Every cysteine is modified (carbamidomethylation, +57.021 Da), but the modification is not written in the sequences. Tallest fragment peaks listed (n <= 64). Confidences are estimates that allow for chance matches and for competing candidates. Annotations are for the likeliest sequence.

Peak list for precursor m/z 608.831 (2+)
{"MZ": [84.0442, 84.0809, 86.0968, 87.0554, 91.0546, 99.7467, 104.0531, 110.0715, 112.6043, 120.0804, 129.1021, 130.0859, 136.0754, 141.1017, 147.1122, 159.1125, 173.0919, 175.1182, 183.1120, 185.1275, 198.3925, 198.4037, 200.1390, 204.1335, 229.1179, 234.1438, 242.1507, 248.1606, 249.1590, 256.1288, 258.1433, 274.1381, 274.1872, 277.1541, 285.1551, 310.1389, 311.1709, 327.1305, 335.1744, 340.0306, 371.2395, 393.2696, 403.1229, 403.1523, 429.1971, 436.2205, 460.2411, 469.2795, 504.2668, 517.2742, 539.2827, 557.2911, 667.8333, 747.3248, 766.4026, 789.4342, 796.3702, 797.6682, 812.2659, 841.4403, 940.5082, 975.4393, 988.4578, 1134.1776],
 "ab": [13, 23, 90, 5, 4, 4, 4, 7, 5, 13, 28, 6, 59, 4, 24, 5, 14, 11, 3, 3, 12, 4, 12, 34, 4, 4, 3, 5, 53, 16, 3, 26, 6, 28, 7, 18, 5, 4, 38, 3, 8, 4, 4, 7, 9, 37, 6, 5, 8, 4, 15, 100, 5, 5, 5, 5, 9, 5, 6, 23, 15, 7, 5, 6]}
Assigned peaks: y1 +K 147.1122; y2 +T 248.1606; y4 +PD 460.2411; y5 +P 557.2911; y8 +GNL 841.4403; y9 +V 940.5082; b2 +IY 277.1541; y1-H2O 129.1021; y1-NH3 130.0859; y5-H2O 539.2827; y7-H2O 766.4026; a2 249.1590; int(GNL) 285.1551; int(PPD) 310.1389; immonium K-NH3 84.0809; immonium L/I 86.0968; immonium N 87.0554; immonium Y 136.0754
Best match: IYVGNLPPDTK (99%)
Monoisotopic mass: 1215.6499 Da | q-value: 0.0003 | Protein: Arginine/serine-rich splicing factor, putative (A0A5K4F676) | Position in protein: 8-18 | Taxon: Schistosoma mansoni | Observed mass: 1215.647 Da | Stretches of unproven order: I1-Y2, G4-L6, P8-D9

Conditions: The sample originates from Schistosoma mansoni. Experimental condition: material: esophageal fragment of adult worm; time: adult, 45 days after mouse infection. Digested with trypsin. For these measurements the instrument was Q Exactive HF.